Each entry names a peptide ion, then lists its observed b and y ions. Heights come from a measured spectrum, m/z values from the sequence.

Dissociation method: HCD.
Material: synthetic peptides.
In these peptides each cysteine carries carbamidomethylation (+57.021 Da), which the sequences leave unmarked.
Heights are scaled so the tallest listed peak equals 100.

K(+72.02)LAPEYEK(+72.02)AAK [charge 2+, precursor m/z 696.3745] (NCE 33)
147.113|3 (y1)
218.150|3 (y2)
289.187|4 (y3)
314.207|37 (b2)
385.245|63 (b3)
489.303|14 (y4)
504.256|21 (y8^2)
539.774|5 (y9^2)
611.340|1 (b5)
618.346|6 (y5)
774.403|1 (b6)
781.409|14 (y6)
903.446|1 (b7)
910.452|10 (y7)
1007.504|100 (y8)
1078.542|70 (y9)
1191.626|11 (y10)

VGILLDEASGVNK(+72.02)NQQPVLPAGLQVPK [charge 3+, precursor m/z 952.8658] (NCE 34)
147.113|22 (y1)
157.097|8 (b2)
244.166|50 (y2)
270.181|50 (b3)
343.234|6 (y3)
383.265|20 (b4)
405.248|9 (y8^2)
471.293|9 (y4)
641.398|10 (y6)
684.872|5 (b13^2)
809.488|100 (y8)
898.488|5 (b9)
922.572|25 (y9)
955.509|7 (b10)
1021.640|6 (y10)
1118.693|80 (y11)

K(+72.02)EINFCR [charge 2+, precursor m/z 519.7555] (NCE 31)
175.119|56 (y1)
279.150|4 (b4^2)
330.166|100 (b2)
443.250|23 (b3)
557.293|8 (b4)
704.361|6 (b5)

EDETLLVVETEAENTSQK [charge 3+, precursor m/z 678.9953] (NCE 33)
147.113|58 (y1)
181.605|27 (y3^2)
245.077|17 (b2)
275.171|13 (y2)
362.203|18 (y3)
374.119|9 (b3)
463.251|21 (y4)
577.294|31 (y5)
588.251|14 (b5)
701.335|19 (b6)
706.337|36 (y6)
777.374|100 (y7)
800.404|15 (b7)
906.416|44 (y8)
1007.464|40 (y9)
1136.507|21 (y10)
1235.575|10 (y11)

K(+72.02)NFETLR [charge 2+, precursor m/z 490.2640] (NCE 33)
175.119|53 (y1)
288.203|31 (y2)
315.166|28 (b2)
389.251|29 (y3)
462.235|16 (b3)
518.293|30 (y4)
665.362|100 (y5)
779.405|85 (y6)

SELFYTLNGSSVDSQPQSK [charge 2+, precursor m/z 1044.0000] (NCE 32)
147.113|5 (y1)
217.082|32 (b2)
234.145|10 (y2)
330.166|54 (b3)
362.203|3 (y3)
459.256|100 (y4)
477.234|15 (b4)
488.241|1 (y9^2)
560.267|3 (y11^2)
587.315|4 (y5)
617.289|1 (y12^2)
640.298|5 (b5)
674.347|17 (y6)
724.355|5 (y14^2)
741.345|4 (b6)
789.374|16 (y7)
805.886|4 (y15^2)
854.429|2 (b7)
879.421|1 (y16^2)
888.442|6 (y8)
968.472|1 (b8)
975.474|14 (y9)
1025.494|2 (b9)
1062.506|9 (y10)
1112.526|1 (b10)
1119.528|27 (y11)
1233.571|26 (y12)
1298.626|1 (b12)
1346.655|16 (y13)
1413.653|1 (b13)
1447.702|21 (y14)
1500.685|1 (b14)
1610.766|7 (y15)
1628.744|1 (b15)
1757.834|1 (y16)
1853.855|1 (b17)

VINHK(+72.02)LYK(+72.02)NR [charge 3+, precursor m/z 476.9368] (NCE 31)
175.119|35 (y1)
213.160|25 (b2)
232.634|1 (b4^2)
245.143|5 (y3^2)
289.162|40 (y2)
326.674|6 (y4^2)
327.203|1 (b3)
332.692|7 (b5^2)
389.235|3 (b6^2)
464.262|6 (b4)
483.274|2 (y6^2)
489.278|74 (y3)
551.804|66 (y7^2)
608.825|85 (y8^2)
627.846|1 (b9^2)
652.341|100 (y4)
664.378|22 (b5)
665.367|59 (y9^2)
765.425|70 (y5)
777.462|15 (b6)
940.525|2 (b7)
965.541|55 (y6)
1102.600|4 (y7)

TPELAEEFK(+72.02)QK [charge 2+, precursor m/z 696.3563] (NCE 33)
147.113|10 (y1)
199.108|56 (b2)
275.171|13 (y2)
328.150|61 (b3)
441.234|17 (b4)
475.287|28 (y3)
476.243|3 (y7^2)
512.271|6 (b5)
559.274|6 (b9^2)
622.356|29 (y4)
623.304|4 (b10^2)
641.314|3 (b6)
645.832|29 (y10^2)
751.398|24 (y5)
770.357|6 (b7)
880.441|55 (y6)
951.478|100 (y7)
1064.562|60 (y8)
1193.605|44 (y9)
1290.658|5 (y10)

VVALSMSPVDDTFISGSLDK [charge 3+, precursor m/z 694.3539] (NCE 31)
147.113|16 (y1)
199.144|57 (b2)
262.140|25 (y2)
270.181|63 (b3)
360.200|5 (y7^2)
375.224|11 (y3)
383.265|11 (b4)
433.735|3 (y8^2)
462.256|10 (y4)
470.297|13 (b5)
484.258|5 (y9^2)
519.277|32 (y5)
599.285|6 (y11^2)
601.338|5 (b6)
606.309|100 (y6)
688.370|18 (b7)
697.346|6 (y13^2)
719.393|72 (y7)
740.862|5 (y14^2)
785.423|1 (b8)
849.898|2 (y16^2)
866.462|34 (y8)
967.509|18 (y9)
991.493|2 (y19^2)
999.518|1 (b10)
1082.536|9 (y10)
1114.545|2 (b11)
1197.563|18 (y11)
1215.593|3 (b12)
1296.632|1 (y12)
1362.661|2 (b13)
1393.685|6 (y13)
1480.717|4 (y14)
1698.789|1 (y16)